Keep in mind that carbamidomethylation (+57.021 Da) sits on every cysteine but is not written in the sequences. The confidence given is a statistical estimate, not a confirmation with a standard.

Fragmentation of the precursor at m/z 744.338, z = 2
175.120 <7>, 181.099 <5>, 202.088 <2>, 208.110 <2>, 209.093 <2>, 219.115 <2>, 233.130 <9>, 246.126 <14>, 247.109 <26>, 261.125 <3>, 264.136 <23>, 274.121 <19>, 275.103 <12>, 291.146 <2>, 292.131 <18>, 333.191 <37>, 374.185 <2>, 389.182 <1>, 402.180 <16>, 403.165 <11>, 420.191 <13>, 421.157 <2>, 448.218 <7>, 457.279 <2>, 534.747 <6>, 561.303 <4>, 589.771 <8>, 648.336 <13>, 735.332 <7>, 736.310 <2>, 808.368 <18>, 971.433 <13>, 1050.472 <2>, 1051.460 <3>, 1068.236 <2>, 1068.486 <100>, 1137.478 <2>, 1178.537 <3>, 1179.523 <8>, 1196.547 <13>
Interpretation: QYQPYCSIDGTR (confidence 0.99)
Modified residues: only the fixed ones
Elemental formula: C63H94N18O22S
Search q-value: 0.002
Precursor neutral mass: 1486.661 Da
Termini: one end was not made by the enzyme
Order not shown by the fragments: Q1-Y2, G10-T11
Fragment matches: {"y9": 1068.49, "y3": 333.19, "a2": 264.14, "b2-H2O": 274.12, "b2": 292.13, "y7": 808.37, "b3-H2O": 402.18, "y10": 1196.55, "y6": 648.34, "b3": 420.19, "y8": 971.43, "b2-NH3": 275.10, "b3-NH3": 403.17, "int. PY-CO": 233.13, "y10-NH3": 1179.52, "y10-H2O++": 589.77, "parent-H2O++": 735.33, "y4": 448.22, "y1": 175.12, "y9++": 534.75, "y5": 561.30, "int. PY": 261.13, "y9-NH3": 1051.46, "y10-H2O": 1178.54, "y9-H2O": 1050.47, "int. PYC": 421.16, "b9-H2O": 1137.48, "int. YQP": 389.18}

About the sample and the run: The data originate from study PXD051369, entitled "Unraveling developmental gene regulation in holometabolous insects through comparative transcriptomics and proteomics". The biological source of the sample is Bombyx mori. Experimental condition: material: whole animal; time: egg, freshly laid (white); stage: egg. Digestion enzyme: trypsin. Instrument used: Orbitrap Exploris 480. Fragmentation used: HCD.